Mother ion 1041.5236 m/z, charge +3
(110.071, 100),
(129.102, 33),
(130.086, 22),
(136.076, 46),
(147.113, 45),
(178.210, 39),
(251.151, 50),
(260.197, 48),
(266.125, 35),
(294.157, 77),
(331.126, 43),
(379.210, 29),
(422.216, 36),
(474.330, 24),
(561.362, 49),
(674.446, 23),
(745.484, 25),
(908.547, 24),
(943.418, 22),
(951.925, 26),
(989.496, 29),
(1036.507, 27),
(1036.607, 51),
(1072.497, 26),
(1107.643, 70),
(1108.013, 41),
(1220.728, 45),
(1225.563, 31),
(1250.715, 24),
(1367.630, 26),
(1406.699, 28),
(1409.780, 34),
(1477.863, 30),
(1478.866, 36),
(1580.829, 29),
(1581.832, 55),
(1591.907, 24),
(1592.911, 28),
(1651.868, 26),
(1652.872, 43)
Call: [Acetyl]-IHQNN[Deamidated]GLDTENNHN[Deamidated]GSLLAGAYAISTLIK (unlikely, 20%) / [Acetyl]-IHQ[Deamidated]NNGLDTENNHN[Deamidated]GSLLAGAYAISTLIK (unlikely, 15%) / [Acetyl]-IHQ[Deamidated]NN[Deamidated]GLDTENNHNGSLLAGAYAISTLIK (unlikely, 15%) / [Acetyl]-IHQNN[Deamidated]GLDTEN[Deamidated]NHNGSLLAGAYAISTLIK (unlikely, 5%)
These differ only in where the modification sits.
Precursor neutral mass: 3121.549 Da
Assigned peaks, taking the likeliest candidate: 110.071 = imm(H), 129.102 = y1-H2O+, 130.086 = y1-NH3+, 136.076 = imm(Y), 147.113 = y1+, 260.197 = y2+, 266.125 = int. HQ, 474.330 = y4+, 561.362 = y5+, 674.446 = y6+, 745.484 = y7+, 908.547 = y8+, 951.925 = b17++, 1036.607 = y10+, 1072.497 = b20++, 1107.643 = y11+, 1108.013 = b21++, 1220.728 = y12+, 1406.699 = y27-H2O++, 1477.863 = y15+, 1478.866 = y15+ 13C

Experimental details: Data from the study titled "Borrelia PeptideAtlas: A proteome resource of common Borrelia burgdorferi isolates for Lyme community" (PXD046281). Organism: Borreliella burgdorferi. Experimental condition: run type: fraction series; strain: B31-5A4; extract: total proteome, high pH reversed-phase fractionation; fraction: fraction 10.